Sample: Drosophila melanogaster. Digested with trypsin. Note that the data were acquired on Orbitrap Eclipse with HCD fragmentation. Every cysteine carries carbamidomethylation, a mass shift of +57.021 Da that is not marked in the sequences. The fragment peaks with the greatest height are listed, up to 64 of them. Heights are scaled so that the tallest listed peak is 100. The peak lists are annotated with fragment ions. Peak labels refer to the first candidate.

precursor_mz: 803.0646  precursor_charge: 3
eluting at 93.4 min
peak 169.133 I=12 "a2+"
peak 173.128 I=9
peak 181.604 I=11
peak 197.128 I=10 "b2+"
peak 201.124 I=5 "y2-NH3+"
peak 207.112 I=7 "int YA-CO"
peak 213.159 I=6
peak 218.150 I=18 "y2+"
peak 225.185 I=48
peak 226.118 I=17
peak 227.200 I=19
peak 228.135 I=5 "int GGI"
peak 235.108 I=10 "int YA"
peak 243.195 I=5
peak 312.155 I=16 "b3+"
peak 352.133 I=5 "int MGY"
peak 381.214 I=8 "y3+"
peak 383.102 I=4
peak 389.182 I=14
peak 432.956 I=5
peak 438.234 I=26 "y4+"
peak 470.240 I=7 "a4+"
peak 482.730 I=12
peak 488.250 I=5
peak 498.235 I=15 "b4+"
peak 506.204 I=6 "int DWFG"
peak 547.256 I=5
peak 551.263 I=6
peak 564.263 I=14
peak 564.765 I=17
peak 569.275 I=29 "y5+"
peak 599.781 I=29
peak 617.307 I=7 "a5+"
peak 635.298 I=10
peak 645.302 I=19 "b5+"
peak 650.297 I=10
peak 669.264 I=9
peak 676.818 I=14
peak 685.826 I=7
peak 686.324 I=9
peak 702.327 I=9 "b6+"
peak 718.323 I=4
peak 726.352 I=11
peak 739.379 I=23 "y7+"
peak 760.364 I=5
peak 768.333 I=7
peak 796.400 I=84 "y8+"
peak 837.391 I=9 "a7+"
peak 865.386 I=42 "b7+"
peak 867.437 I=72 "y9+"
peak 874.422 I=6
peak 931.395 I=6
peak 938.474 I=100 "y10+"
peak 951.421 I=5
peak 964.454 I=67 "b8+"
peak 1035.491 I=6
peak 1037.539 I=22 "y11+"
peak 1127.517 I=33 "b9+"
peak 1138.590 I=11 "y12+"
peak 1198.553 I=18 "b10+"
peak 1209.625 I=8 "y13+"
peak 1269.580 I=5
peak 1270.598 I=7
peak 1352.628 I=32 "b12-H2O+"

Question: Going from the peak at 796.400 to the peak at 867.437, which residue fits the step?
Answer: Peak-to-peak difference 71.037; matches alanine (A), residue mass 71.037.

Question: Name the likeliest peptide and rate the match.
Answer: PVDWFGYVYAATVAAGGIMGYAK
How sure: confident, 99%

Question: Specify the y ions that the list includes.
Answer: y2, y3, y4, y5, y7, y8, y9, y10, y11, y12 and y13.